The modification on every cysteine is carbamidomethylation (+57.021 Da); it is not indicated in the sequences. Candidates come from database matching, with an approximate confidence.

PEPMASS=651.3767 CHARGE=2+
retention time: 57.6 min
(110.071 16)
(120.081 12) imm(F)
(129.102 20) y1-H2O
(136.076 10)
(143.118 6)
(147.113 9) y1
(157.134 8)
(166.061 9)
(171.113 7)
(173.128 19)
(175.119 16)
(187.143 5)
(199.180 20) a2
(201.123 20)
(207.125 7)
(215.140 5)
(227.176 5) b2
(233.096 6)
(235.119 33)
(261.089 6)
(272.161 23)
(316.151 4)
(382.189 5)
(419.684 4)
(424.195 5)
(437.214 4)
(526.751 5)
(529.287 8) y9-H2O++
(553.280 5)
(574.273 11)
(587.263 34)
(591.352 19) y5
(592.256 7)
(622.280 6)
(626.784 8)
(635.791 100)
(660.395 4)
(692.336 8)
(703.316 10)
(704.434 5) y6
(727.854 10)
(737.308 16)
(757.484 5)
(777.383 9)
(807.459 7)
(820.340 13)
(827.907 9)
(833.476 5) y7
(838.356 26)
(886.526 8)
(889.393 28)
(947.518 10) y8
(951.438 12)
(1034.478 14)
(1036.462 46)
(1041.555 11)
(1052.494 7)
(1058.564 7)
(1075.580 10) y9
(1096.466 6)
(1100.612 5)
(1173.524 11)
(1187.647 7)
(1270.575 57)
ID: LIQNELPSFLK
ID confidence: fairly high, 90%
Also possible: nothing close
Modifications: none; Chemical formula: C61H100N14O17; Monoisotopic mass: 1300.7391 Da; Precursor mass error: -0.2 ppm; Explained intensity: 15%; Cleavages seen: 6 of 10; Precursor neutral mass: 1300.739 Da; Residues whose order the peaks leave open: P7-L10
Another precursor seems to contribute: KYSNEDTLTVAIPHFWEHFDR (4+, m/z 652.07): y1 175.119, y3 437.214, y4 574.273, b5 622.280, y5 703.316, b6 737.308, b7 838.356, y6 889.393, b8 951.438, y7 1036.462, b9 1052.494, y8 1173.524, y9 1270.575

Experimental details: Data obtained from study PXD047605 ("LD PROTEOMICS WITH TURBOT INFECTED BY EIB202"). Species sampled: Scophthalmus maximus. The sample: material: liver lipid droplets; time: 48 hours post-injection; treatment: PBS injection (control). Enzymatic digestion was performed using trypsin. Precursors were fragmented using HCD; instrument: Q Exactive HF.